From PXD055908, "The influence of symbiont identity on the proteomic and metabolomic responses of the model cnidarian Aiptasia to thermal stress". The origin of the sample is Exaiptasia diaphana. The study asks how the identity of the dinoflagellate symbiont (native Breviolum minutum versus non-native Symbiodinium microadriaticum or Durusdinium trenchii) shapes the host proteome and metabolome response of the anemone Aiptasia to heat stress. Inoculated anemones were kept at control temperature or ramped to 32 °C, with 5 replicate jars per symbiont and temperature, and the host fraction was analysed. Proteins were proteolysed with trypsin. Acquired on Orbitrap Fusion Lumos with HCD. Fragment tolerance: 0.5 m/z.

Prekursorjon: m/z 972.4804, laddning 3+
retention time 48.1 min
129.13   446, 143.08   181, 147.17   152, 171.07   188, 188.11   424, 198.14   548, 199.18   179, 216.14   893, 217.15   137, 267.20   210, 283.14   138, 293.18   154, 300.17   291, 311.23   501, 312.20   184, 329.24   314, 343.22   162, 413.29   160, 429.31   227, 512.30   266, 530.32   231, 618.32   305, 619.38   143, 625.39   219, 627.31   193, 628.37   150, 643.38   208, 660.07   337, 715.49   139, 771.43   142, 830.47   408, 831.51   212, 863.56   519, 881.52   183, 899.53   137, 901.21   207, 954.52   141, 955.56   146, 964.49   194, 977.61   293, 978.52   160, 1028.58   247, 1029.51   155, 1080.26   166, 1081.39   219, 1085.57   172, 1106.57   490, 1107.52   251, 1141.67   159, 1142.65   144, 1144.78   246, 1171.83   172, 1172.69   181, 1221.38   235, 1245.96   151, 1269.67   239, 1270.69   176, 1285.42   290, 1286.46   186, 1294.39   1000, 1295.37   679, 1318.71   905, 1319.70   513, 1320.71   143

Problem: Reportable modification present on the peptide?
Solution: None.

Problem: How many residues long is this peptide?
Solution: Peptide length = 25 residues.

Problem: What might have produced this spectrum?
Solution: NTLPSDETIKQELQPDEFPDRSEVK
ID confidence: 99%
Other contenders: none found

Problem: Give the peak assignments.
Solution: y1-H2O+ 129.13; y1+ 147.17; a2+ 188.11; b2-H2O+ 198.14; b2+ 216.14; b3-H2O+ 311.23; b3+ 329.24; y5+ 618.32; y5+ isotope 619.38; y11++ 660.07; y13-H2O++ 771.43; y7+ 830.47; y7+ isotope 831.51; y22+++ 863.56; b9-NH3+ 954.52; y8+ 977.61; y8+ isotope 978.52; y18++ 1080.26; y9+ 1106.57; y9+ isotope 1107.52; y19++ 1144.78; y21++ 1245.96; y22++ 1294.39; y11+ 1318.71; y11+ isotope 1319.70

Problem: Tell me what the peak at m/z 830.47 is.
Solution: Assignment for m/z 830.47: y7+, i.e. the last 7 residues (PDRSEVK), charge 1+.

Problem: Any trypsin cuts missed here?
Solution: No cut occurred after K10 and R21, so the count is 2.

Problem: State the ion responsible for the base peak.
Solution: m/z 1294.39 is labelled y22++, which refers to the last 22 residues (PSDETIKQELQPDEFPDRSEVK), charge 2+.

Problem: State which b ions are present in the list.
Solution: b2 and b3.